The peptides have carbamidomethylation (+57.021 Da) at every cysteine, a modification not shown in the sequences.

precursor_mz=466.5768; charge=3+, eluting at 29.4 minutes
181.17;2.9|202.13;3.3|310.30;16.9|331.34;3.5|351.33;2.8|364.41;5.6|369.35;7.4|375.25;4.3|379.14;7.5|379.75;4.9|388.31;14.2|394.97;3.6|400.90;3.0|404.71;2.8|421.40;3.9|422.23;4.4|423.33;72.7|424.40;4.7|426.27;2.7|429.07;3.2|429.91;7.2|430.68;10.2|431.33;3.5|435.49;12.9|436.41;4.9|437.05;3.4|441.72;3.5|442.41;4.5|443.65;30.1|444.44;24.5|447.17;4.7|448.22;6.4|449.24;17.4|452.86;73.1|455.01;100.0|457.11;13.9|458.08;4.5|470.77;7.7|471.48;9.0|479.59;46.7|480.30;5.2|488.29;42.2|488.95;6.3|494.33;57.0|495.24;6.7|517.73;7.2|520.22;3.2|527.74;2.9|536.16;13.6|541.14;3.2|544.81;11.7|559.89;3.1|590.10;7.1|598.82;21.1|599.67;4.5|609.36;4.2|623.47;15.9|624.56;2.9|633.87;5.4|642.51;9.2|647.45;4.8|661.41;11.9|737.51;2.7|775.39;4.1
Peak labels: 181.17 y1+ +R[Label:13C(6)] | 310.30 y2+ +E | 423.33 y3+ +L | 494.33 y4+ +A | 623.47 y5+ +E | 737.51 y6+ +N | 369.35 y6++ | 598.82 y10++ | 642.51 y11++ +S | 202.13 b2+ +NS | 661.41 b6+ | 775.39 b7+ +N | 388.31 b7++ | 452.86 b8++ +E | 488.29 b9++ +A | 544.81 b10++ +L | 609.36 b11++ +E | 424.40 y3+ isotope | 495.24 y4+ isotope | 624.56 y5+ isotope
Top hit: NSR[Label:13C(6)]PEANEALER[Label:13C(6)] (very strong)
Mass error: -0.9 ppm
Matched intensity: 47%
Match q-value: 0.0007
Protein match: Chloride intracellular channel protein 4 (Clic4, Q9QYB1)
Residues: 131-142
Order not shown by the fragments: R3-A6

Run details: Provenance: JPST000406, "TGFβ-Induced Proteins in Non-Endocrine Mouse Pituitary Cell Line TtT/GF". The sample comes from Mus musculus. Experimental condition: strain: TtT/GF; material: cultured cells; silac mix: vehicle (light) and TGFβ (heavy); fraction: fraction 6. Proteins were cut into peptides with trypsin. Tandem mass spectra were obtained on LTQ Orbitrap. Fragment tolerance: 0.5 m/z.